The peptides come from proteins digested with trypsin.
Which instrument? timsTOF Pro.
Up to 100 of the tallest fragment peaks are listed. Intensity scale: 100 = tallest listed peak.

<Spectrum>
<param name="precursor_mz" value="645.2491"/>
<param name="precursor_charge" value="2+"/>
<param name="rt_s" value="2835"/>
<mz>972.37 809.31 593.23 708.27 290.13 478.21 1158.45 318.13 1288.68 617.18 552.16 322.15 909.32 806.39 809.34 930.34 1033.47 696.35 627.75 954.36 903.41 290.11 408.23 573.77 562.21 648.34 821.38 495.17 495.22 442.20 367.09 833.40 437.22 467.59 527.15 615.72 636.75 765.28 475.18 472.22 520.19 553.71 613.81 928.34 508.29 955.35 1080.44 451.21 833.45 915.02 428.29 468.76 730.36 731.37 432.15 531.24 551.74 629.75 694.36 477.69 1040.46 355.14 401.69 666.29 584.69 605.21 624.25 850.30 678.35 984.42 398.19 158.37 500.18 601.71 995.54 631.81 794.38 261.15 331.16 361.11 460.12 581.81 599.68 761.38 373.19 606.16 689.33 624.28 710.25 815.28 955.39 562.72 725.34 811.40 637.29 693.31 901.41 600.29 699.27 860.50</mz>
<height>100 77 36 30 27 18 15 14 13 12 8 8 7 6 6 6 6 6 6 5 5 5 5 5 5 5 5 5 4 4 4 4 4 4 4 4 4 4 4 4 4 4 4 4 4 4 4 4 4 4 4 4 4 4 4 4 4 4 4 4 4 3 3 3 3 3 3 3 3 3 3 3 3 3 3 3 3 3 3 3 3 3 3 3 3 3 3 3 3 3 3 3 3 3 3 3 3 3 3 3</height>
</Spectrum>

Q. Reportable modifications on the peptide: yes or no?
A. None to report.

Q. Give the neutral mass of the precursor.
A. Evaluating 2 × (m/z − 1.00728) gives 1288.484 Da.

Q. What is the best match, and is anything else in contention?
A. MWYTDDMDGR
Est. probability: 0.99

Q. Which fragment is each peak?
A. 290.13 a2, 318.13 b2, 477.69 y8-H2O^2, 478.21 y4, 495.17 int(YTDD), 593.23 y5, 708.27 y6, 809.31 y7, 954.36 y8-H2O, 972.37 y8, 1158.45 y9